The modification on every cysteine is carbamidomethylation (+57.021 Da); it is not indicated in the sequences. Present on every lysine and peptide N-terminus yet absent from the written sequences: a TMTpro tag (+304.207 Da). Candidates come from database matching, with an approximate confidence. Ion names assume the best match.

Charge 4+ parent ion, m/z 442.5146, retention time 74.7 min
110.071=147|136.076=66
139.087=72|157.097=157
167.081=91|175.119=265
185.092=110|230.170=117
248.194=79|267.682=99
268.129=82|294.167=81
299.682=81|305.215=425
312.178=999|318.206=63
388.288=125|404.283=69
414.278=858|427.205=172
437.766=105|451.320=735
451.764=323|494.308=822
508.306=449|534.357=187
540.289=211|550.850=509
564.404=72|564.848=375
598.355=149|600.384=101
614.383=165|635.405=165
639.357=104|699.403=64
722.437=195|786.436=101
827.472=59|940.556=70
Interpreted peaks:
| m/z | ion |
|---|---|
| 175.119 | y1 |
| 312.178 | y2 |
| 427.205 | y3 |
| 540.289 | y4 |
| 639.357 | y5 |
| 451.764 | b6++ |
| 508.306 | b7++ |
| 564.848 | b8++ |
| 614.383 | b9++ |
| 294.167 | y2-H2O |
| 110.071 | H immonium |
| 305.215 | whole tag |
ID: MVRPGGLLVIDHR, probability 0.99
Modified residues: only the fixed ones
Precursor error: -1.0 ppm
Bonds covered: 7 of 12
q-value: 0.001
Organism: Mus musculus
Precursor neutral mass: 1766.029 Da

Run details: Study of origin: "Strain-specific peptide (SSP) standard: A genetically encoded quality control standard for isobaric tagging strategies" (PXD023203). The sample analysed here came from Mus musculus. Recorded for this sample: material: liver; mixed channels: liver from 8 mouse strains (129S1/SvImJ, A/J, C57BL/6J, CAST/EiJ, NOD/ShiLtJ, NZO/HlLtJ, PWK/PhJ, WSB/EiJ). The proteins were cleaved with trypsin. Mass spectrometer: Orbitrap Eclipse. Fragmentation method: HCD.